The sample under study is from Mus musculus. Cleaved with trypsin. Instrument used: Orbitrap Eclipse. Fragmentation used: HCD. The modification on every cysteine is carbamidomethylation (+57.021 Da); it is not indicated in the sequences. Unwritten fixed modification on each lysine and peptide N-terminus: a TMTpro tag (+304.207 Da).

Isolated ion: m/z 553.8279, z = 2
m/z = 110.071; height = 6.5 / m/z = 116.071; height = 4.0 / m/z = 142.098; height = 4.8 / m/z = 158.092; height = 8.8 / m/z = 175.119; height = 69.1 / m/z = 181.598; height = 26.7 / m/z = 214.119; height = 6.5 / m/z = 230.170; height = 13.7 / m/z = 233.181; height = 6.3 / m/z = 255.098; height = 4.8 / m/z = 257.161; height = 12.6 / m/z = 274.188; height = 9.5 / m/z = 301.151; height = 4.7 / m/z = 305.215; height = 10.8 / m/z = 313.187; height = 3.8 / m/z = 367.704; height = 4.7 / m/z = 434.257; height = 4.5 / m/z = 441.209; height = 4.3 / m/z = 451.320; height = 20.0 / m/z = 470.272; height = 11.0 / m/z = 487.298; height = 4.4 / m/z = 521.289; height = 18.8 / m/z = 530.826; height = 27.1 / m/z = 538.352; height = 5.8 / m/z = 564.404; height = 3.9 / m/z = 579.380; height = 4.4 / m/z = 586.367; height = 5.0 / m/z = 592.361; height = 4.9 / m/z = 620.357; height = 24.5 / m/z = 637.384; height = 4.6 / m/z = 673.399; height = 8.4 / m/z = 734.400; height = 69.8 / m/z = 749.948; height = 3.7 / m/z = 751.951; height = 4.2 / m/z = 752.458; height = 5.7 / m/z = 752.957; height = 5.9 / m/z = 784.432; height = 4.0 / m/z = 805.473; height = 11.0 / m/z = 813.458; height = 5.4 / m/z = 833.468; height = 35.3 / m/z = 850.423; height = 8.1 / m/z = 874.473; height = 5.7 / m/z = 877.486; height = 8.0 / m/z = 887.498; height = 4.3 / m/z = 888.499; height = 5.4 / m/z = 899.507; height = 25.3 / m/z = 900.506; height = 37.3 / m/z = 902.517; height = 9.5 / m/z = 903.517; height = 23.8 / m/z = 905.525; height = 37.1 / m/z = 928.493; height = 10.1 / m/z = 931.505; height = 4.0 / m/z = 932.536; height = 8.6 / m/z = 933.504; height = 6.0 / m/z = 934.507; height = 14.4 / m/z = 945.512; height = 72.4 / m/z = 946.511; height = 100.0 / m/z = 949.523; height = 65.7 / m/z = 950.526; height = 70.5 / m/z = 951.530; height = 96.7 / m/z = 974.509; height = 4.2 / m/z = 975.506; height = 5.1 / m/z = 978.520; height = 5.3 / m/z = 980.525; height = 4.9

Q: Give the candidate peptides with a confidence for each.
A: T(+27.99)SVNVVR 0.90

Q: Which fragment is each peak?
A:
158.092,y1-NH3
175.119,y1
257.161,y2-NH3
274.188,y2
301.151,internal SVN
305.215,intact tag
313.187,internal VNV
434.257,b1
470.272,y4-NH3
487.298,y4
521.289,b2
586.367,y5
592.361,a3
620.357,b3
673.399,y6
734.400,b4
805.473,a5
833.468,b5
932.536,b6